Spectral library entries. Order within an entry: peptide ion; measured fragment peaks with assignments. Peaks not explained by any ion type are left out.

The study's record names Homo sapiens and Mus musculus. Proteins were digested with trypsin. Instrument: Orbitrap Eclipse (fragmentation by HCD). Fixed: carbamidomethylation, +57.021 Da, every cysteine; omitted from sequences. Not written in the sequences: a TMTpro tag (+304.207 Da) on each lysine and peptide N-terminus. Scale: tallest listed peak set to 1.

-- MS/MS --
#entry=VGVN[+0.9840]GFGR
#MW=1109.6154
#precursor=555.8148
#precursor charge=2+
#Product m/z|Abundance|ion
120.081|0.07|Imm-F
158.093|0.07|y(1)-NH3
175.119|0.11|y(1)
177.102|0.03|int(GF-CO)
205.097|0.02|int(GF)
215.114|0.09|y(2)-NH3
232.141|0.03|y(2)
305.215|0.07|cleaved tag
362.183|0.04|y(3)-NH3
376.288|0.05|a(1)
379.209|0.01|y(3)
404.284|0.08|b(1)
419.204|0.05|y(4)-NH3
436.231|1.00|y(4)
461.305|0.09|b(2)
532.379|0.04|a(3)
534.231|0.07|y(5)-NH3
551.258|0.23|y(5)
560.373|0.06|b(3)
675.400|0.08|b(4)
690.321|0.02|y(7)-NH3
707.348|0.05|y(7)
732.422|0.07|b(5)
Certainty: 99%

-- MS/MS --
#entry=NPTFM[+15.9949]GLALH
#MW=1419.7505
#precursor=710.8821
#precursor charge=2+
#Product m/z|Abundance|ion
120.081|0.11|Imm-F
156.077|1.00|y(1)
171.113|0.04|int(GL)
205.064|0.05|int(M[+15.9949]G)
251.150|0.08|y(2)-H2O
269.161|0.27|y(2)
305.215|0.07|cleaved tag
340.198|0.07|y(3)
352.133|0.06|int(FM[+15.9949]G)
391.263|0.11|a(1)
419.258|0.52|b(1)
493.211|0.04|int(PTFM[+15.9949])
510.305|0.04|y(5)
516.310|0.03|b(2)
550.237|0.03|int(PTFM[+15.9949]G)
589.363|0.05|a(3)
599.348|0.12|b(3)-H2O
617.359|0.25|b(3)
736.433|0.19|a(4)
746.418|0.04|b(4)-H2O
764.428|0.26|b(4)
847.465|0.06|b(5)-CH4SO
904.487|0.25|b(6)-CH4SO
911.463|0.05|b(5)
938.513|0.06|y(9)-CH4SO
968.485|0.22|b(6)
1017.571|0.18|b(7)-CH4SO
1053.573|0.03|a(7)
1081.569|0.09|b(7)
1088.606|0.15|b(8)-CH4SO
1152.604|0.07|b(8)
Certainty: 99%

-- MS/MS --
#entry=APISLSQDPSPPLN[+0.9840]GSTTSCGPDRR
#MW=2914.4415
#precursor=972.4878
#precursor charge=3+
#Product m/z|Abundance|ion
157.097|0.09|int(PS-CO)
167.081|0.11|int(PS-H2O)
173.128|0.07|int(IS-CO)
175.119|0.52|y(1)
183.149|0.27|int(PI-CO)
185.092|0.11|int(PS)
201.123|0.06|int(IS)
211.144|0.12|int(PI)
216.098|0.06|int(SQ)
244.093|0.07|int(QD)
280.166|0.14|int(PIS-H2O)
298.176|0.20|int(PIS)
305.215|0.25|cleaved tag
308.197|0.07|int(PPL)
313.210|0.15|y(2)-H2O
314.193|0.16|y(2)-NH3
326.171|0.10|int(PLN[+0.9840])
331.125|0.16|int(SQD)
331.220|0.48|y(2)
348.257|0.33|a(1)
376.252|1.00|b(1)
423.224|0.40|int(PPLN[+0.9840])
473.305|0.06|b(2)
558.394|0.14|a(3)
586.388|0.31|b(3)
588.265|0.11|y(11)-H2O²⁺
597.270|0.64|y(11)²⁺
655.410|0.18|b(4)-H2O
673.420|0.36|b(4)
759.851|0.09|y(14)²⁺
760.353|0.09|y(6)
768.494|0.07|b(5)-H2O
786.505|0.09|b(5)
799.371|0.16|y(15)-H2O²⁺
799.866|0.30|y(15)-NH3²⁺
808.377|0.36|y(15)²⁺
830.357|0.09|y(7)-NH3
873.535|0.10|b(6)
891.414|0.08|y(17)-H2O²⁺
891.913|0.11|y(17)-NH3²⁺
900.419|0.53|y(17)²⁺
931.405|0.09|y(8)-NH3
1116.619|0.22|b(8)
1175.518|0.15|y(11)-H2O
1176.507|0.26|y(11)-NH3
1193.530|0.15|y(11)
1291.531|0.09|y(12)-NH3
1501.669|0.11|y(14)-NH3
1598.719|0.08|y(15)-NH3
Certainty: 99%

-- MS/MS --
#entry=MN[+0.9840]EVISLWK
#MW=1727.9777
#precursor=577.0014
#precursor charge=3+
#Product m/z|Abundance|ion
159.092|0.27|Imm-W
173.128|0.10|int(IS-CO)
183.113|0.08|int(IS-H2O)
201.123|0.05|int(IS)
229.118|0.03|int(EV)
305.214|0.16|cleaved tag
310.690|0.18|y(2)-NH3²⁺
436.255|0.13|b(1)
451.320|0.83|y(1)
551.281|0.27|b(2)
637.398|0.59|y(2)
652.329|0.13|a(3)
680.324|1.00|b(3)
750.482|0.06|y(3)
751.398|0.16|a(4)
761.379|0.05|b(4)-H2O
779.392|0.78|b(4)
837.514|0.09|y(4)
892.477|0.12|b(5)
961.497|0.34|b(6)-H2O
979.508|0.07|b(6)
Certainty: 98%